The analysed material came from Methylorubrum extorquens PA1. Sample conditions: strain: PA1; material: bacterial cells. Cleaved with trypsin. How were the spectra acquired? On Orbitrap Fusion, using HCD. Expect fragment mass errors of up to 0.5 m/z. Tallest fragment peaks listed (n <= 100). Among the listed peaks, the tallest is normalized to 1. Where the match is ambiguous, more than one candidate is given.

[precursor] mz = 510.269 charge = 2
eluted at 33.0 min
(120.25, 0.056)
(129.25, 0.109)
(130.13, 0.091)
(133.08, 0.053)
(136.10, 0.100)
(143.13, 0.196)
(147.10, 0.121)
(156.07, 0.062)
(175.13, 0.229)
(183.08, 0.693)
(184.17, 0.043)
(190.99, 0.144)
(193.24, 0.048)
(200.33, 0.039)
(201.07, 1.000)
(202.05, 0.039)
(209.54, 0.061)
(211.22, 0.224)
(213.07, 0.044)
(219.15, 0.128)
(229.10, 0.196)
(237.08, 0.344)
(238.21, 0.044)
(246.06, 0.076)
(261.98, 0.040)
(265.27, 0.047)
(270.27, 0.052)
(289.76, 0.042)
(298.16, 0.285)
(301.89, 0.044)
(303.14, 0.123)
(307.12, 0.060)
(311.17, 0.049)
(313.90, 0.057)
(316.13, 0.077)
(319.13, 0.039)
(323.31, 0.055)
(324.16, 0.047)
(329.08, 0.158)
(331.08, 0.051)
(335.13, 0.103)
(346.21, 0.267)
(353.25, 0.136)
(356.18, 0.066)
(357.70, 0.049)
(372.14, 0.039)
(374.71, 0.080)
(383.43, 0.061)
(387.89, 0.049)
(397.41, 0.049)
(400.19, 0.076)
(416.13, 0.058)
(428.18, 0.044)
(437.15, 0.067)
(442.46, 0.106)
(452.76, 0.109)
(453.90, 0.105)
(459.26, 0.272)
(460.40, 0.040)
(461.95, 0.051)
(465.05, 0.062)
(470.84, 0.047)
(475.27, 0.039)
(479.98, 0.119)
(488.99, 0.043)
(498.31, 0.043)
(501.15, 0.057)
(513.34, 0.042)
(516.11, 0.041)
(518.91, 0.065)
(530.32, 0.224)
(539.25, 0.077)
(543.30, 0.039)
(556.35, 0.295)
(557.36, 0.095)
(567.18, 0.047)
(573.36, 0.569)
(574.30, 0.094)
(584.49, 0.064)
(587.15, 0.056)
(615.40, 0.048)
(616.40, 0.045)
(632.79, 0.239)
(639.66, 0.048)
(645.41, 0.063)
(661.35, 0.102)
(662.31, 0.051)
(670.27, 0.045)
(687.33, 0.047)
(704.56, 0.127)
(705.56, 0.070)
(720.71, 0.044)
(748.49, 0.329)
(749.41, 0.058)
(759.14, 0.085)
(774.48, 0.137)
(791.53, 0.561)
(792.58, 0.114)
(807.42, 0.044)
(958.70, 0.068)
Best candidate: EVSMNIK[+43.0058]R
Confidence: fairly high
Matched intensity: 38%
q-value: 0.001
Protein's organism: Methylorubrum extorquens
Neutral mass: 1018.523 Da
Assignments: a2 at 201.07, y4 at 573.36, y6 at 791.53, y4-NH3 at 556.35, b3-H2O at 298.16, y3 at 459.26, y2 at 346.21, y1 at 175.13, b2-H2O at 211.22, b2 at 229.10, y6 M+1 at 792.58, y4-NH3 M+1 at 557.36, y4 M+1 at 574.30, b3 at 316.13, y5-NH3 at 687.33, y3 M+1 at 460.40, b5-H2O at 543.30